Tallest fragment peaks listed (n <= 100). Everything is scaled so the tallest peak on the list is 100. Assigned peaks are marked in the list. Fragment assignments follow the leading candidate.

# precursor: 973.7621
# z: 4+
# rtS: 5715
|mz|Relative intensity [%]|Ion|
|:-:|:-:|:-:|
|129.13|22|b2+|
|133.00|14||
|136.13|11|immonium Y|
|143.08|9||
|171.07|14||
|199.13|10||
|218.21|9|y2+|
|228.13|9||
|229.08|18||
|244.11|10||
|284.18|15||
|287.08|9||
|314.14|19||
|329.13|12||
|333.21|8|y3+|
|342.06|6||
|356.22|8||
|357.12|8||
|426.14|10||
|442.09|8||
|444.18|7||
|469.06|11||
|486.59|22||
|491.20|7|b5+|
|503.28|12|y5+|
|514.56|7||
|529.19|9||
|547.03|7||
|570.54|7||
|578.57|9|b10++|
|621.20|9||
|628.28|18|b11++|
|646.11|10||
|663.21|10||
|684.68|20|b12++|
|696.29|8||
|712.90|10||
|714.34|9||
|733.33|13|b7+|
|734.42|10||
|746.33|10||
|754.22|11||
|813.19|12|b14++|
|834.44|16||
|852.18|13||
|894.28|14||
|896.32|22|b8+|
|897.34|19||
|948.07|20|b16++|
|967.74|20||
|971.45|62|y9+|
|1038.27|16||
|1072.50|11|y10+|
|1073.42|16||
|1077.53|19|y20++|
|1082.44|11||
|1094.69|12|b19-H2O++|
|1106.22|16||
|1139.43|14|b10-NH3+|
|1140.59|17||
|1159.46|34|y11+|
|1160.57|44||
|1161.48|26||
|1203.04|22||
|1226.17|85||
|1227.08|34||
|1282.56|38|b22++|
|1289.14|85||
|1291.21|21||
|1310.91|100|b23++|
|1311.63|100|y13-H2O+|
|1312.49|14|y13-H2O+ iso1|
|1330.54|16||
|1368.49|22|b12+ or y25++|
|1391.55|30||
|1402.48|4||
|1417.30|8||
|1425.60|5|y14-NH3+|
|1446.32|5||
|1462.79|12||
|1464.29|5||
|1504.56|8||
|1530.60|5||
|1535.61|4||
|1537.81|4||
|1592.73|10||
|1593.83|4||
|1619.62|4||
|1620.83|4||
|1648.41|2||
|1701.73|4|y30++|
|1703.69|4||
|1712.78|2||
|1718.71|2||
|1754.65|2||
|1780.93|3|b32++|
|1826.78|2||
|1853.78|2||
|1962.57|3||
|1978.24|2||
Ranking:
- AGPHKEIYPYVIQELRPTLDELGISTPEELGLDKA: 0.99
Molecular formula: C176H279N43O56 | Mass error: -2.9 ppm | Explained intensity: 39% | Bond coverage: 18 of 34 | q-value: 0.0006 | Precursor neutral mass: 3891.019 Da

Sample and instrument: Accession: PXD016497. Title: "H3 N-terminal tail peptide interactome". Organism(s): Xenopus laevis. The proteins were cleaved with trypsin. Instrument and fragmentation method: Orbitrap Fusion, HCD. Expect fragment mass errors of up to 0.5 m/z.